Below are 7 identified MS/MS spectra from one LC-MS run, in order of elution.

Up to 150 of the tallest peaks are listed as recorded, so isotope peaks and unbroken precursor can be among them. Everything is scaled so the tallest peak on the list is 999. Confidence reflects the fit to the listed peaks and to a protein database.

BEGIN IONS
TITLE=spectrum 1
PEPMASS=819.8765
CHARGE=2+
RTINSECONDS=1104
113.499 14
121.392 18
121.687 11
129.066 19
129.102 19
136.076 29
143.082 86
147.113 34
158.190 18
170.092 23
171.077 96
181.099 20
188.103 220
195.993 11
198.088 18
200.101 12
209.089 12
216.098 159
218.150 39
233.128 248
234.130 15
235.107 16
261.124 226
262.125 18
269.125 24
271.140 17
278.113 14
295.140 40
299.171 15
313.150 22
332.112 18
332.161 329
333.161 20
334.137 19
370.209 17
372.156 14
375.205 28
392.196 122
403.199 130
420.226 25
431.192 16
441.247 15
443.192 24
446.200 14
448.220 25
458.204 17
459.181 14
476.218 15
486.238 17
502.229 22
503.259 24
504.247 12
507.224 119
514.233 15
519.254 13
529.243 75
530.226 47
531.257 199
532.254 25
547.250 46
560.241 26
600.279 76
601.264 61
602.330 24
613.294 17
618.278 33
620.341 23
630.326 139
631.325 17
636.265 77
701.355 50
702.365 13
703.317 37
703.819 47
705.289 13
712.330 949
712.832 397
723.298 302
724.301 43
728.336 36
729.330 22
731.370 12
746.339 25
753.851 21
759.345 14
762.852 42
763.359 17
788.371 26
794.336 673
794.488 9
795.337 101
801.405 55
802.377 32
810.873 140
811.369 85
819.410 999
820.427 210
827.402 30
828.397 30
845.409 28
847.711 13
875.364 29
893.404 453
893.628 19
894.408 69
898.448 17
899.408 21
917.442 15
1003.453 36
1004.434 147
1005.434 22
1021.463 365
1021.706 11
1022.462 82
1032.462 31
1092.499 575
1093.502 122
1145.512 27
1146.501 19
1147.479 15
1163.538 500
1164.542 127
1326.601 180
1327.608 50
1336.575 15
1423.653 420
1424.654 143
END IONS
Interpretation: NTPYAAQVASEDC[+71.0371]AK
Probability correct: 90%
Not ruled out: none
Fragment annotation:
y1-18: 129.102
immonium Y: 136.076
internal-AA: 143.082
y1: 147.113
a2: 188.103
b2-18: 198.088
internal-AQ: 200.101
b2: 216.098
y2: 218.150
internal-PY-28: 233.128
internal-PY-28 13C: 234.130
internal-YA: 235.107
internal-PY: 261.124
internal-PY 13C: 262.125
internal-AAQ: 271.140
b3-18: 295.140
internal-AQV: 299.171
b3: 313.150
internal-PYA: 332.161
internal-PYA 13C: 333.161
internal-AAQV: 370.209
y3: 392.196
internal-PYAA: 403.199
a4: 448.220
b4-18: 458.204
b4: 476.218
y9-18^2: 502.229
y4: 507.224
a5: 519.254
b5-18: 529.243
b5-17: 530.226
internal-PYAAQ: 531.257
b5: 547.250
b6-18: 600.279
b6-17: 601.264
internal-PYAAQV: 630.326
internal-PYAAQV 13C: 631.325
y5: 636.265
y13-17^2: 703.819
y6-18: 705.289
y13^2: 712.330
y13^2 13C: 712.832
y6: 723.298
y6 13C: 724.301
b7-18: 728.336
y14-18^2: 753.851
y14^2: 762.852
y14^2 13C: 763.359
y7: 794.336
y7 13C: 795.337
parent-18^2: 810.873
parent-18^2 13C: 811.369
b8-18: 827.402
b8: 845.409
y8: 893.404
y8 13C: 894.408
b9-18: 898.448
y9-18: 1003.453
y9-17: 1004.434
y9-17 13C: 1005.434
y9: 1021.463
y9 13C: 1022.462
y10: 1092.499
y10 13C: 1093.502
y11-17: 1146.501
y11: 1163.538
y11 13C: 1164.542
y12: 1326.601
y12 13C: 1327.608
y13: 1423.653
y13 13C: 1424.654

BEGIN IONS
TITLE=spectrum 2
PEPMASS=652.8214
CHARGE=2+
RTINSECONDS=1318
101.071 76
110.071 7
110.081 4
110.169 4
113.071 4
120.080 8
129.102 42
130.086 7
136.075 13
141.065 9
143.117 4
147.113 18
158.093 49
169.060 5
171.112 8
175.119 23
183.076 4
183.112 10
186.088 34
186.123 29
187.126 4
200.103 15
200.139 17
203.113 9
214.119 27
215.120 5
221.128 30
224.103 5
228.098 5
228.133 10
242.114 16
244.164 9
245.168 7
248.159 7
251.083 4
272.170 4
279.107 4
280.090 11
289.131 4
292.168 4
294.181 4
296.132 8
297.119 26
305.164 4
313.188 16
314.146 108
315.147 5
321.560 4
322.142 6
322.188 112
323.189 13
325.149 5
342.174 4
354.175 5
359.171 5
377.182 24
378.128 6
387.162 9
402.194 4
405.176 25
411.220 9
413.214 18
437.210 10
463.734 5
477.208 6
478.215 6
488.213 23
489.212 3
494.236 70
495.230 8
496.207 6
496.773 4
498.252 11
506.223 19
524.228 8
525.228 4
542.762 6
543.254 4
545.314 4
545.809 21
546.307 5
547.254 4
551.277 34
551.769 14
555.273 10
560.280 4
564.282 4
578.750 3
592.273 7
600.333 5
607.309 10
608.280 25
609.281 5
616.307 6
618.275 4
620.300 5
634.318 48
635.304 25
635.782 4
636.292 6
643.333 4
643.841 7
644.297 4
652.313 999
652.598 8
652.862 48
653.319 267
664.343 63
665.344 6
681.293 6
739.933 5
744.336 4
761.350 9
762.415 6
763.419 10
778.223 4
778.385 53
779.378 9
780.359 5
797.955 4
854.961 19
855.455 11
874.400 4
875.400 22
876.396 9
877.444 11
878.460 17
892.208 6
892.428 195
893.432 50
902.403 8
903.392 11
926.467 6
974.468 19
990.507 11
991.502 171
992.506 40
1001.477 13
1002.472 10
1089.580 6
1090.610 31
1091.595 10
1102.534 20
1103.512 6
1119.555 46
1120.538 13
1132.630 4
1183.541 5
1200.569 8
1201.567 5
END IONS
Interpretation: NAQVNNGIGDFR
Probability correct: 99%
Not ruled out: none
Fragment annotation:
immonium Q: 101.071
immonium F: 120.080
internal-GI-28: 143.117
a2: 158.093
b2-17: 169.060
internal-GI: 171.112
y1: 175.119
b2: 186.088
internal-VN-28: 186.123
internal-VN-28 13C: 187.126
internal-AQ: 200.103
internal-QV-28: 200.139
internal-VN: 214.119
internal-QV: 228.133
b3-18: 296.132
b3-17: 297.119
y2-17: 305.164
b3: 314.146
b3 13C: 315.147
y2: 322.188
y2 13C: 323.189
b4: 413.214
y3: 437.210
y4-17: 477.208
y4: 494.236
y10-18^2: 551.277
y10-17^2: 551.769
y10^2: 560.280
y6: 664.343
y6 13C: 665.344
b7-17: 681.293
y7: 778.385
y8-17: 875.400
y8-17 13C: 876.396
y8: 892.428
y8 13C: 893.432
y9-17: 974.468
y9: 991.502
y9 13C: 992.506
y10-17: 1102.534
y10: 1119.555

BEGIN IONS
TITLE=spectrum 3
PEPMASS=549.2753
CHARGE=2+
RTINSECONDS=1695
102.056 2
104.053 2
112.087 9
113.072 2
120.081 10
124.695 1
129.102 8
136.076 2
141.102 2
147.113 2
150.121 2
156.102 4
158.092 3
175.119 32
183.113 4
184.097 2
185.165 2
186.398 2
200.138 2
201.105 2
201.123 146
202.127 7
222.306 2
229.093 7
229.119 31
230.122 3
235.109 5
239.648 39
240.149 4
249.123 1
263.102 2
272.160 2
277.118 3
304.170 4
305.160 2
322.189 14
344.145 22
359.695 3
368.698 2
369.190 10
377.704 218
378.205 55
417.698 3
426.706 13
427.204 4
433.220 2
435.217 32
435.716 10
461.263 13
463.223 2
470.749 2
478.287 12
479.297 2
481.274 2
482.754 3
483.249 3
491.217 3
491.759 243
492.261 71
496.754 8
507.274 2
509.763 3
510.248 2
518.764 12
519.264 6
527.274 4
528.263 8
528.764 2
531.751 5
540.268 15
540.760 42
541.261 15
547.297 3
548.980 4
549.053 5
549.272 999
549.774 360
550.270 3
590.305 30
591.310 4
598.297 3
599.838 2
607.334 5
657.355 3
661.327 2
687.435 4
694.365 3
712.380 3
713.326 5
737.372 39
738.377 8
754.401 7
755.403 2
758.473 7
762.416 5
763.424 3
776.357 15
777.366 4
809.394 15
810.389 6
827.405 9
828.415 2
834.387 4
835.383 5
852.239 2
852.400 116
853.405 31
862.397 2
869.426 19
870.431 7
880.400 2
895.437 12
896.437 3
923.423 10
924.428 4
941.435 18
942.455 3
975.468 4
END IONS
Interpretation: DIDFERFR
Probability correct: 99%
Not ruled out: none
Fragment annotation:
immonium E: 102.056
immonium R-17: 112.087
immonium F: 120.081
y1-17: 158.092
y1: 175.119
a2: 201.123
a2 13C: 202.127
b2: 229.119
b2 13C: 230.122
internal-DF-28: 235.109
internal-FE-28: 249.123
internal-DF: 263.102
internal-FE: 277.118
y4^2: 304.170
y2-17: 305.160
y2: 322.189
b3: 344.145
y5-18^2: 368.698
y5-17^2: 369.190
y5^2: 377.704
y5^2 13C: 378.205
y6-17^2: 426.706
y6-17^2 13C: 427.204
internal-FER: 433.220
y6^2: 435.217
y6^2 13C: 435.716
y3-17: 461.263
y3: 478.287
y7-18^2: 482.754
y7-17^2: 483.249
b4: 491.217
y7^2: 491.759
y7^2 13C: 492.261
parent-18^2: 540.268
parent-17^2: 540.760
parent-17^2 13C: 541.261
parent^2: 549.272
parent^2 13C: 549.774
parent^2 13C2: 550.270
y4-17: 590.305
y4-17 13C: 591.310
y4: 607.334
y5-17: 737.372
y5-17 13C: 738.377
y5: 754.401
y5 13C: 755.403
b6: 776.357
b6 13C: 777.366
y6-17: 852.400
y6-17 13C: 853.405
y6: 869.426
y6 13C: 870.431
a7: 895.437
a7 13C: 896.437
b7: 923.423
b7 13C: 924.428

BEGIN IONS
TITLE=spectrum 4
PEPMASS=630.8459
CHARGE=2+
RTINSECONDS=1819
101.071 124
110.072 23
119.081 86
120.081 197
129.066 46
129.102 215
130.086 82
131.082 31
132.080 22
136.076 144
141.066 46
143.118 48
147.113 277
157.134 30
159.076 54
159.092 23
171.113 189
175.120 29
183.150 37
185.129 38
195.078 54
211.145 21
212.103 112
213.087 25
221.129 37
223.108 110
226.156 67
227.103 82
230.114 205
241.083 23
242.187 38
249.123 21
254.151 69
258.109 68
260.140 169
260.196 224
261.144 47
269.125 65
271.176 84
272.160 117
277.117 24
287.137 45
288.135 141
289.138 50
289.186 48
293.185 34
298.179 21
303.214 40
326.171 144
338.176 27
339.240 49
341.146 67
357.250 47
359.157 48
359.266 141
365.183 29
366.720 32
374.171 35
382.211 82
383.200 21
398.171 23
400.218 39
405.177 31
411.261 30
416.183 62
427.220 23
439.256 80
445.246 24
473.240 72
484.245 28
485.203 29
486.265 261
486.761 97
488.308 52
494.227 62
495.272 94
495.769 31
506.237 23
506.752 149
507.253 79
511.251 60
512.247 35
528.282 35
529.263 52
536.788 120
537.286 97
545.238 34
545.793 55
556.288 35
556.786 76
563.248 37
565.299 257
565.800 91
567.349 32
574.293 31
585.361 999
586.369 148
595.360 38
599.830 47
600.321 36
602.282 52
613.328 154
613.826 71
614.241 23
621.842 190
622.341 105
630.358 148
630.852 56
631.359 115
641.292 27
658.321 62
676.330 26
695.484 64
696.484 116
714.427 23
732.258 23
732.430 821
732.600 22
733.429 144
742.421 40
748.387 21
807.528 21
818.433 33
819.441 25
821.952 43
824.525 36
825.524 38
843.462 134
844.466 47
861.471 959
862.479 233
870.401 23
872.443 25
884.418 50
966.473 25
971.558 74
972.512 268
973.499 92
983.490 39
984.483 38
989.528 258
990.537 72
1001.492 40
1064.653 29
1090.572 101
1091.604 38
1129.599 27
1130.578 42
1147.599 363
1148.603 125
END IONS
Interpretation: LGTQEFPEVLK
Probability correct: 99%
Not ruled out: none
Fragment annotation:
immonium Q: 101.071
immonium F: 120.081
y1-18: 129.102
y1-17: 130.086
internal-GT-28: 131.082
internal-GT-18: 141.066
a2: 143.118
y1: 147.113
internal-GT: 159.076
b2: 171.113
internal-TQ-18: 212.103
internal-PE: 227.103
internal-TQ: 230.114
y2-18: 242.187
internal-EF-28: 249.123
b3-18: 254.151
internal-QE: 258.109
y2: 260.196
internal-GTQ-18: 269.125
b3: 272.160
internal-EF: 277.117
internal-GTQ: 287.137
y5^2: 293.185
internal-PEV: 326.171
internal-TQE-18: 341.146
internal-TQE: 359.157
y3: 359.266
y6^2: 366.720
internal-EFP: 374.171
b4-18: 382.211
b4: 400.218
internal-QEF: 405.177
internal-PEVL: 439.256
internal-FPEV: 473.240
y8-18^2: 486.265
y4: 488.308
y8^2: 495.272
y8^2 13C: 495.769
b5-18: 511.251
b5: 529.263
y9-18^2: 536.788
y9-18^2 13C: 537.286
y9^2: 545.793
y10-18^2: 565.299
y10-18^2 13C: 565.800
y5-18: 567.349
y5: 585.361
y5 13C: 586.369
parent-18^2: 621.842
parent-18^2 13C: 622.341
b6-18: 658.321
b6: 676.330
y6-18: 714.427
y6: 732.430
y6 13C: 733.429
y7-18: 843.462
y7-18 13C: 844.466
y7: 861.471
y7 13C: 862.479
b8-18: 884.418
y8-17: 972.512
a9: 973.499
b9-18: 983.490
y8: 989.528
y8 13C: 990.537
b9: 1001.492
y9: 1090.572
y10-18: 1129.599
y10-17: 1130.578
y10: 1147.599
y10 13C: 1148.603

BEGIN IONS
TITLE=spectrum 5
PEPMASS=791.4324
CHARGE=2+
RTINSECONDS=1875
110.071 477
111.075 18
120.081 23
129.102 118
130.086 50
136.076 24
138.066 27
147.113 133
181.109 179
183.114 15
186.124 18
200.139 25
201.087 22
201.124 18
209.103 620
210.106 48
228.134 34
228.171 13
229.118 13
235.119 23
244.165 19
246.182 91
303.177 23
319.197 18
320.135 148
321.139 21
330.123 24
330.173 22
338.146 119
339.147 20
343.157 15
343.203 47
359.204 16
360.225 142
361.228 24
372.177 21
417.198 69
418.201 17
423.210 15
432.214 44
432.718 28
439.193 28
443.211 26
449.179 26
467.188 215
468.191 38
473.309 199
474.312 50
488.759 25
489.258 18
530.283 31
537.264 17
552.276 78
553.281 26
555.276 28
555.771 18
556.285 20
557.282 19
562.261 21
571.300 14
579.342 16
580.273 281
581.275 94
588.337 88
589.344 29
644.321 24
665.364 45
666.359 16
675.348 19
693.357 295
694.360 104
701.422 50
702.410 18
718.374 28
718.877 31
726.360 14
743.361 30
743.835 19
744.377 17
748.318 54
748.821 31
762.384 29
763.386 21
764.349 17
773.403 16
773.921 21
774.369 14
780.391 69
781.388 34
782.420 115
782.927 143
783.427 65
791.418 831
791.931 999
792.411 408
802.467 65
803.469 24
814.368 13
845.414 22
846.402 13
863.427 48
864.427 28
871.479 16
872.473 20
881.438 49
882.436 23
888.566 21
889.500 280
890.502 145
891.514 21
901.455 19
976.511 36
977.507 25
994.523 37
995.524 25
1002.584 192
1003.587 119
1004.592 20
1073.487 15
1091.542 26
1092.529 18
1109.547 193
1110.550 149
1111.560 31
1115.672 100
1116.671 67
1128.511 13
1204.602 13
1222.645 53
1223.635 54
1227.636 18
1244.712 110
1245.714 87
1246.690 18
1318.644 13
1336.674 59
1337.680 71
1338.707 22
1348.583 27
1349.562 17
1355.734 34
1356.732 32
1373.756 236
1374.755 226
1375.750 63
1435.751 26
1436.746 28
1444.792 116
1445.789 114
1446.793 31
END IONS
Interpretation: HAEELISTLDLNVK
Probability correct: 99%
Not ruled out: none
Fragment annotation:
immonium H: 110.071
immonium H 13C: 111.075
y1-18: 129.102
y1-17: 130.086
y1: 147.113
a2: 181.109
internal-IS-18: 183.114
internal-LN-28: 200.139
internal-AE: 201.087
internal-IS: 201.124
b2: 209.103
b2 13C: 210.106
internal-LN: 228.134
y2-18: 228.171
internal-LD: 229.118
y2: 246.182
b3-18: 320.135
b3-18 13C: 321.139
b3: 338.146
b3 13C: 339.147
y3: 360.225
y3 13C: 361.228
internal-EEL: 372.177
internal-STLD: 417.198
internal-STLD 13C: 418.201
b8-18^2: 432.214
b8-18^2 13C: 432.718
a4: 439.193
internal-AEEL: 443.211
b4-18: 449.179
b4: 467.188
b4 13C: 468.191
y4: 473.309
y4 13C: 474.312
b9-18^2: 488.759
b9-18^2 13C: 489.258
a5: 552.276
a5 13C: 553.281
b10^2: 555.276
b5-18: 562.261
b5: 580.273
b5 13C: 581.275
y5: 588.337
y5 13C: 589.344
a6: 665.364
b6-18: 675.348
b6: 693.357
b6 13C: 694.360
y6: 701.422
b13^2: 718.374
b13^2 13C: 718.877
b7-18: 762.384
b7-18 13C: 763.386
b7: 780.391
b7 13C: 781.388
parent-18^2: 782.420
parent-18^2 13C: 782.927
parent-18^2 13C2: 783.427
y7: 802.467
y7 13C: 803.469
b8-18: 863.427
b8-18 13C: 864.427
y8-17: 872.473
b8: 881.438
b8 13C: 882.436
y8: 889.500
y8 13C: 890.502
b9-18: 976.511
b9-18 13C: 977.507
b9: 994.523
b9 13C: 995.524
y9: 1002.584
y9 13C: 1003.587
y9 13C2: 1004.592
b10-18: 1091.542
b10: 1109.547
b10 13C: 1110.550
b10 13C2: 1111.560
y10: 1115.672
y10 13C: 1116.671
y11: 1244.712
y11 13C: 1245.714
b12: 1336.674
b12 13C: 1337.680
y12-18: 1355.734
y12-18 13C: 1356.732
y12: 1373.756
y12 13C: 1374.755
y12 13C2: 1375.750
b13: 1435.751
b13 13C: 1436.746
y13: 1444.792
y13 13C: 1445.789
y13 13C2: 1446.793

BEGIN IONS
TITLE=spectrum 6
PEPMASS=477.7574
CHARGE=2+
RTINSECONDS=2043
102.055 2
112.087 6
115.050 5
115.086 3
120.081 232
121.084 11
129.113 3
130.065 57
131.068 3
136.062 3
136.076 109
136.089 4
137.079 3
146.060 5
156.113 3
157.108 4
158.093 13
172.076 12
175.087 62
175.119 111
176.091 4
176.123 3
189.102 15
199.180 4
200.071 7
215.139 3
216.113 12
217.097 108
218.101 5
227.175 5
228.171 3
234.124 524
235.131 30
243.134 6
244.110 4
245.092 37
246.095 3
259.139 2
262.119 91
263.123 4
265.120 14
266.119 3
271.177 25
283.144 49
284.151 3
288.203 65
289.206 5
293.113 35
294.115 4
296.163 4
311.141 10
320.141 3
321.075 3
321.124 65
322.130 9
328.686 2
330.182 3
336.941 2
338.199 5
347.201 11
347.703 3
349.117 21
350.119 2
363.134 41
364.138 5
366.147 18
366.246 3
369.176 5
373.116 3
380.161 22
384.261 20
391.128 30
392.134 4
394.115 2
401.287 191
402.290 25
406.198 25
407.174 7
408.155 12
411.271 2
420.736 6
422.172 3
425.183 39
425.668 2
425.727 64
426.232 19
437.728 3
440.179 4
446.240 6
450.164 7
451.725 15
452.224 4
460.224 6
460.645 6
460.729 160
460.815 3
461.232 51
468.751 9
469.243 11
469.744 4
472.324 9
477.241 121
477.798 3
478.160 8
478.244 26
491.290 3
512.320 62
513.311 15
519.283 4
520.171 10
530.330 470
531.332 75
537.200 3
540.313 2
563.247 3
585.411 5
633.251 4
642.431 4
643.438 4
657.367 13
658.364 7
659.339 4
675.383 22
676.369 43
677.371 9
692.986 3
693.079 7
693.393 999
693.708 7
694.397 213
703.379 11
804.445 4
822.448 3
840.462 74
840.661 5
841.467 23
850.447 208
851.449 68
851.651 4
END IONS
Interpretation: NFYELLR
Probability correct: 99%
Not ruled out: none
Fragment annotation:
immonium E: 102.055
immonium R-17: 112.087
immonium F: 120.081
immonium F 13C: 121.084
immonium R: 129.113
immonium Y: 136.076
immonium Y 13C: 137.079
y1-18: 157.108
y1-17: 158.093
y1: 175.119
y1 13C: 176.123
internal-LL-28: 199.180
internal-EL-28: 215.139
internal-LL: 227.175
a2: 234.124
internal-EL: 243.134
b2-18: 244.110
b2-17: 245.092
b2-17 13C: 246.095
b2: 262.119
b2 13C: 263.123
internal-YE-28: 265.120
y2-17: 271.177
internal-FY-28: 283.144
y2: 288.203
y2 13C: 289.206
internal-YE: 293.113
internal-YE 13C: 294.115
internal-FY: 311.141
y5-18^2: 338.199
y5^2: 347.201
y5^2 13C: 347.703
y3-17: 384.261
y3: 401.287
y3 13C: 402.290
internal-YEL: 406.198
b3-18: 407.174
b3-17: 408.155
y6^2: 420.736
internal-FYE-18: 422.172
b3: 425.183
internal-FYE: 440.179
parent-18^2: 468.751
parent-17^2: 469.243
parent-17^2 13C: 469.744
y4-18: 512.320
internal-YELL: 519.283
y4: 530.330
y4 13C: 531.332
b4-17: 537.200
y5-18: 675.383
y5-17: 676.369
y5-17 13C: 677.371
y5: 693.393
y5 13C: 694.397
y6-18: 822.448
y6: 840.462
y6 13C: 841.467

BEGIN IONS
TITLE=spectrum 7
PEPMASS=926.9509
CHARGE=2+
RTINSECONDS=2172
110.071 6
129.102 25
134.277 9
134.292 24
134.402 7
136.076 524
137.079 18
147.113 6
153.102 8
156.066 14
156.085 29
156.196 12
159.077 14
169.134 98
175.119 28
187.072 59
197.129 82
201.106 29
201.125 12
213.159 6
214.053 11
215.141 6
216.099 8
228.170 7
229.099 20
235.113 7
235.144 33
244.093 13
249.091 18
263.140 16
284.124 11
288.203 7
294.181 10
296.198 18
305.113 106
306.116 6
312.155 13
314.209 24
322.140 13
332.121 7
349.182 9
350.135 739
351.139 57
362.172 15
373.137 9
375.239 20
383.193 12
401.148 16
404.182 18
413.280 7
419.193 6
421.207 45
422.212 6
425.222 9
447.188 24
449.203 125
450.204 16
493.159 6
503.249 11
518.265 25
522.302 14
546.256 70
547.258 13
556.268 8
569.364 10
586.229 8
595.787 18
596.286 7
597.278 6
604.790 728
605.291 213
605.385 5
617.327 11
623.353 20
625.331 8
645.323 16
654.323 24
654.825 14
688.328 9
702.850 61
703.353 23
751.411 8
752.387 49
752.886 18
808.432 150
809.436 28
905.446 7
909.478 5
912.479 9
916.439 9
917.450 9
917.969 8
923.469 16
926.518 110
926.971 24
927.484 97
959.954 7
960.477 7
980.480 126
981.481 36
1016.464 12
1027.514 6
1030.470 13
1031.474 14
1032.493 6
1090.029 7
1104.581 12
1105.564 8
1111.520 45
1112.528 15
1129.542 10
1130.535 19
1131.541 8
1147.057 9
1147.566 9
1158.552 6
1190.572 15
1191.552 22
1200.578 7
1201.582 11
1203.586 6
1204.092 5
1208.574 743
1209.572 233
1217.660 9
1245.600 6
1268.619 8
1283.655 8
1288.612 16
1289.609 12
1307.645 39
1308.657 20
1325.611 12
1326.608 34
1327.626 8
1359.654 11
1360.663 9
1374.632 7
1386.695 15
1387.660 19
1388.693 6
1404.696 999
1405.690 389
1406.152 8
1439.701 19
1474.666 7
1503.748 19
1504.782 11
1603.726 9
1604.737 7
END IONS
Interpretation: DAYVPVPMGDGQTFSIR
Probability correct: 99%
Not ruled out: none
Fragment annotation:
immonium Y: 136.076
immonium Y 13C: 137.079
a2: 159.077
internal-VP-28: 169.134
y1: 175.119
b2: 187.072
internal-VP: 197.129
internal-PM-28: 201.106
internal-SI: 201.125
internal-PM: 229.099
internal-YV-28: 235.144
internal-YV: 263.140
y2: 288.203
internal-PVP: 294.181
internal-VPV: 296.198
a3: 322.140
b3-18: 332.121
b3: 350.135
b3 13C: 351.139
y3: 375.239
internal-PMGD: 401.148
a4: 421.207
a4 13C: 422.212
internal-PVPM: 425.222
b4: 449.203
b4 13C: 450.204
a5: 518.265
y4: 522.302
b5: 546.256
b5 13C: 547.258
y10^2: 556.268
internal-PMGDGQ: 586.229
y11-18^2: 595.787
y11-18^2 13C: 596.286
y11^2: 604.790
y11^2 13C: 605.291
a6: 617.327
y5: 623.353
b6: 645.323
y12^2: 654.323
y12^2 13C: 654.825
y13^2: 702.850
y13^2 13C: 703.353
y6: 751.411
y14^2: 752.387
y14^2 13C: 752.886
y7: 808.432
y7 13C: 809.436
y8-18: 905.446
y8: 923.469
y9: 980.480
y9 13C: 981.481
y10: 1111.520
y10 13C: 1112.528
y11-18: 1190.572
y11-17: 1191.552
y11: 1208.574
y11 13C: 1209.572
y12: 1307.645
y12 13C: 1308.657
y13-18: 1386.695
y13-17: 1387.660
y13: 1404.696
y13 13C: 1405.690
y14: 1503.748

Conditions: The study covers Cellulophaga lytica and Pseudosulfitobacter pseudonitzschiae. The proteins underwent trypsin digestion. The fragmentation method was HCD, and the measurements were made on Orbitrap Exploris 480.